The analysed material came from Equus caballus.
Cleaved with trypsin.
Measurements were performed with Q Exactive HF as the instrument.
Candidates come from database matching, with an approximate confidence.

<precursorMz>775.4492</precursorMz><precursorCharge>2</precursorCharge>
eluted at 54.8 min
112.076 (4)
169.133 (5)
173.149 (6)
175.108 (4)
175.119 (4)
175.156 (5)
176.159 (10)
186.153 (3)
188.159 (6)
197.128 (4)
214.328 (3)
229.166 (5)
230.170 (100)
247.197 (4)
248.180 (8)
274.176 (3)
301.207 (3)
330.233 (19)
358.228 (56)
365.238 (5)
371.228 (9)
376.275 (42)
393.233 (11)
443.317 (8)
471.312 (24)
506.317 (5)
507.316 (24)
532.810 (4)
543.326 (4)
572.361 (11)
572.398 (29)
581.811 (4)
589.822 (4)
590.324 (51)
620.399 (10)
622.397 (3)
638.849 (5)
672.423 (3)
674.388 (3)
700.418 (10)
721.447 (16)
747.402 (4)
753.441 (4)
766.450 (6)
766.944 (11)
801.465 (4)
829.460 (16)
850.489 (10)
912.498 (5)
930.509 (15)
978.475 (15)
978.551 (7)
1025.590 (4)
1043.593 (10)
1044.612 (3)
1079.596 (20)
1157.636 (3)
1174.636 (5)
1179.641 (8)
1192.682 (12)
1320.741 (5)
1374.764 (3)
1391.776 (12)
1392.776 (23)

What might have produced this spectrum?
[TMT6plex]-QITQETIMK[TMT6plex]
Estimated probability: 99%

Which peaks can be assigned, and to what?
{"whole tag": 230.170, "a1": 330.233, "b1": 358.228, "y1": 376.275, "a2": 443.317, "b2": 471.312, "y2": 507.316, "b3": 572.361, "y3": 620.399, "a4": 672.423, "b4": 700.418, "y4": 721.447, "precursor-H2O²⁺": 766.450, "precursor-NH3²⁺": 766.944, "a5": 801.465, "b5": 829.460, "y5": 850.489, "b6-H2O": 912.498, "b6": 930.509, "y6": 978.551, "b7-H2O": 1025.590, "b7": 1043.593, "b7 iso1": 1044.612, "y7": 1079.596, "b8": 1174.636, "y8": 1192.682}

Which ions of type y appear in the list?
y1, y2, y3, y4, y5, y6, y7 and y8.

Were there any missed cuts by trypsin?
None.

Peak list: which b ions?
b1, b2, b3, b4, b5, b6, b7 and b8.

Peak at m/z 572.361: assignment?
m/z 572.361 is assigned as b3, that is, the first 3 residues (QIT), charge 1+.